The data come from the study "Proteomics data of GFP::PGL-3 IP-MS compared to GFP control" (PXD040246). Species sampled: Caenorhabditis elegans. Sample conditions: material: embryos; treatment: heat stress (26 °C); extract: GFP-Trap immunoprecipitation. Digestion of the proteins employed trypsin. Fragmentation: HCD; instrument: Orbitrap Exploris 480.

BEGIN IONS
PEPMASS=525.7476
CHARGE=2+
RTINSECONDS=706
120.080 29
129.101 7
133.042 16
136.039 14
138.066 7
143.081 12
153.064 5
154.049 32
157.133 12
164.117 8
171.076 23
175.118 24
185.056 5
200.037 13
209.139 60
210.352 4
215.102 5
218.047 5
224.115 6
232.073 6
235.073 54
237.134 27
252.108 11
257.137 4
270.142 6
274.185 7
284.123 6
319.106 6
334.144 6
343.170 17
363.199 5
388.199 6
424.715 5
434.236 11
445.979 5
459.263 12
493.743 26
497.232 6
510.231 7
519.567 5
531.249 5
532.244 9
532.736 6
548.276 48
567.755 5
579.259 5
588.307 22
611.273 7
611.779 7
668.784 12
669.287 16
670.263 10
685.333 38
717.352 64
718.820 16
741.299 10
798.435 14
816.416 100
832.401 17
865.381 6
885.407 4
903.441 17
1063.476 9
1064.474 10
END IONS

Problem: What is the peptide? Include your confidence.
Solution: SM(ox)VEENAVR [99%]

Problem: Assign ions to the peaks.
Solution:
816.416 y7
717.352 y6
235.073 b2
493.743 precursor-CH4SO²⁺
175.118 y1
171.076 b2-CH4SO
588.307 y5
459.263 y4
274.185 y2
334.144 b3
270.142 b3-CH4SO

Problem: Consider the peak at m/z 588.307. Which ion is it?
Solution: That peak, m/z 588.307, is y5: the last 5 residues (ENAVR), charge 1+.

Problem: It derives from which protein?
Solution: EGF-like domain-containing protein (C09F9.2, O62055), residues 1423 to 1431.

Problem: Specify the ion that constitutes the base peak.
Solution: m/z 816.416 = y7; the last 7 residues (VEENAVR), charge 1+.